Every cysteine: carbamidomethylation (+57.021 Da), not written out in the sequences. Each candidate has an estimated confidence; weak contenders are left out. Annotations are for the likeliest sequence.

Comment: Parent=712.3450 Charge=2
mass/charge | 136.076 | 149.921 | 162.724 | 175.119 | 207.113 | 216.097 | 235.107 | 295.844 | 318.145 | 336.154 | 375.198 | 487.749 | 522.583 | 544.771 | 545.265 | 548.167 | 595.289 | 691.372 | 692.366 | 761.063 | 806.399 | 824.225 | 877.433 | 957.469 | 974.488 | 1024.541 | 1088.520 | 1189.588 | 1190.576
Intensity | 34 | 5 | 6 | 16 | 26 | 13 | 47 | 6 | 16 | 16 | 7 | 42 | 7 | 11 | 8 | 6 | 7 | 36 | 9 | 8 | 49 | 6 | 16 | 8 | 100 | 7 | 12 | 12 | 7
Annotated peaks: 175.119 [y1], 375.198 [y3], 691.372 [y6], 806.399 [y7], 877.433 [y8], 974.488 [y9], 487.749 [y9 2+], 1088.520 [y10], 544.771 [y10 2+], 1189.588 [y11], 595.289 [y11 2+], 235.107 [b2], 336.154 [b3], 957.469 [y9-NH3], 318.145 [b3-H2O], 207.113 [a2], 216.097 [TN internal], 136.076 [immonium Y]
Proposed peptide: YATNPAN(deam)TSKAER
Est. probability: 0.98
Modifications: deamidation on N7 | Molecular formula: C59H94N18O23 | Calculated monoisotopic mass: 1422.6739 Da | Explained intensity: 86% | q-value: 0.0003

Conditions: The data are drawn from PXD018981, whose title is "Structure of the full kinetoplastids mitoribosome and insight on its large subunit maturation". The study covers Leishmania tarentolae and Trypanosoma cruzi cruzi. Proteins were proteolysed with trypsin. Mass spectrometer: Q Exactive.